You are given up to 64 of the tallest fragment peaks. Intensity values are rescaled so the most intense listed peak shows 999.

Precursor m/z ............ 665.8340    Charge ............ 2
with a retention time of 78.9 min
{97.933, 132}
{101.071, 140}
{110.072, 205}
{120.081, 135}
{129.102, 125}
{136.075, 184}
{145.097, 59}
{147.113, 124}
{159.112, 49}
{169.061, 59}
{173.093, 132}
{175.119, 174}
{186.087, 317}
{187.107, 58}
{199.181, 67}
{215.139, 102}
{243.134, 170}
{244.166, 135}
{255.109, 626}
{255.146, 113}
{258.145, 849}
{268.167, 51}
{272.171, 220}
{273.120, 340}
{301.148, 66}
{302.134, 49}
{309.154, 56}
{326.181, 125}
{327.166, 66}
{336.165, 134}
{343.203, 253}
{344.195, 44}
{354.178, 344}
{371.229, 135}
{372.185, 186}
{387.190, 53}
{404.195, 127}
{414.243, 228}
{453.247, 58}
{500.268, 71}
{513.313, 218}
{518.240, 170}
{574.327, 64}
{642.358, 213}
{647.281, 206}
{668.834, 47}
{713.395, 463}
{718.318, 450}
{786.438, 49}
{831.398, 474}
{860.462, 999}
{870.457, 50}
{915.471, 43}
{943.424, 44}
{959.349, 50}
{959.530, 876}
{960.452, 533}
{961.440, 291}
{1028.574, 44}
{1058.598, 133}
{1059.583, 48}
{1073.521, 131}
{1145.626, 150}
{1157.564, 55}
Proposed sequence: SGLIELAENC[+57.0215]PK (near certain, 99%)
PTMs: carbamidomethylation on C10
Elemental formula: C56H95N15O20S
Share of listed intensity explained: 29%
Bond coverage: 9 of 11
Precursor neutral mass: 1329.653 Da
Order not shown by the fragments: S1-L3
Ions assigned: y1 147.113; y2 244.166; y3 404.195; y4 518.240; y5 647.281; y6 718.318; y7 831.398; y8 960.452; y9 1073.521; b3 258.145; b4 371.229; b5 500.268; y1-H2O 129.102; y8-NH3 943.424
Another precursor seems to contribute: ANSVVFAEVAAPR, 2+, precursor 665.86. Ions: y1 175.119; b2 186.087; y2 272.171; b3 273.120; b4 372.185; y4 414.243; y5 513.313; y6 642.358; y7 713.395; y8 860.462; y9 959.530; y10 1058.598; y11 1145.626

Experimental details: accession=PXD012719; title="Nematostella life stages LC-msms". Sampled organism(s): Nematostella vectensis. Enzyme: trypsin. Run on Q Exactive, fragmented with HCD.